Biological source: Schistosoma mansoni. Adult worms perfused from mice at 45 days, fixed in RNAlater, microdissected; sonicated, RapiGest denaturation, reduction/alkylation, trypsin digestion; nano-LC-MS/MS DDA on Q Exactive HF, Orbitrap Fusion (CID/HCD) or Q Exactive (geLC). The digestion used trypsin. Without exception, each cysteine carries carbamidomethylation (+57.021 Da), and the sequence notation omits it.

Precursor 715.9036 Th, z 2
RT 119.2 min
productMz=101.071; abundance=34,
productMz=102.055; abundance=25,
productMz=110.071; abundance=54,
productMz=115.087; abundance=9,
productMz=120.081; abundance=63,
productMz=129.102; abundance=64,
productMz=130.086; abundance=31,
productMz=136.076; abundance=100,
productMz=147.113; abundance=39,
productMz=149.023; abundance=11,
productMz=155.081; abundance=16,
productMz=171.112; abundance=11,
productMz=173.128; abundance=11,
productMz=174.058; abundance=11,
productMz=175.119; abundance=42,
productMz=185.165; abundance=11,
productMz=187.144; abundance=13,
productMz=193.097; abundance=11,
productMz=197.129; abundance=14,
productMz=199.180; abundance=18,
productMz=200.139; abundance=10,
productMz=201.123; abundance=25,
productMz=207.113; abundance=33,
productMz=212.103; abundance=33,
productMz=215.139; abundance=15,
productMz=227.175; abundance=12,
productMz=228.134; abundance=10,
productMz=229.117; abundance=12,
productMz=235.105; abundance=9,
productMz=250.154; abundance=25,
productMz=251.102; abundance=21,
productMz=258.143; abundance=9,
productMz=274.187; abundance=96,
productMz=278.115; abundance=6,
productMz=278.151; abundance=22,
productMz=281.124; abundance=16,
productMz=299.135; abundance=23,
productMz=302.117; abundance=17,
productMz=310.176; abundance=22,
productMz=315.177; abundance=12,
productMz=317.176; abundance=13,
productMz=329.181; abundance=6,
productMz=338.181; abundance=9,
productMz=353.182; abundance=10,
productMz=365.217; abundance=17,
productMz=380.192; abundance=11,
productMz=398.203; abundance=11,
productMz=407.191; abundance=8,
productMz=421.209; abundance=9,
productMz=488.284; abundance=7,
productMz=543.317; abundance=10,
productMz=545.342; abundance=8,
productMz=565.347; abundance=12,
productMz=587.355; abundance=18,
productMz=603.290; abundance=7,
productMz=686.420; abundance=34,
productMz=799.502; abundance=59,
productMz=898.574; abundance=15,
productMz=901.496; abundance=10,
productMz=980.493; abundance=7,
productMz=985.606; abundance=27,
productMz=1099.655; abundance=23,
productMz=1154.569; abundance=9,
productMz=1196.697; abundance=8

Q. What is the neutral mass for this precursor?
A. It comes to 1429.793 Da, via (m/z − 1.00728) × 2.

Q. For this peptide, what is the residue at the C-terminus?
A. R, that is, arginine.

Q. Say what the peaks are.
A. 136.076 -> imm Y; 274.187 -> y2; 799.502 -> y7; 175.119 -> y1; 686.420 -> y6; 207.113 -> a2; 985.606 -> y9; 299.135 -> internal PNS; 1099.655 -> y10; 587.355 -> y5; 281.124 -> internal PNS-18; 898.574 -> y8; 398.203 -> internal PNSV; 235.105 -> b2; 1196.697 -> y11; 488.284 -> y4

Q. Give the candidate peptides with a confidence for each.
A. YAPNSVLVVVDVR
Match probability: 0.99
Lower-ranked matches: none close

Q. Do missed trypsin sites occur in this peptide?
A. No.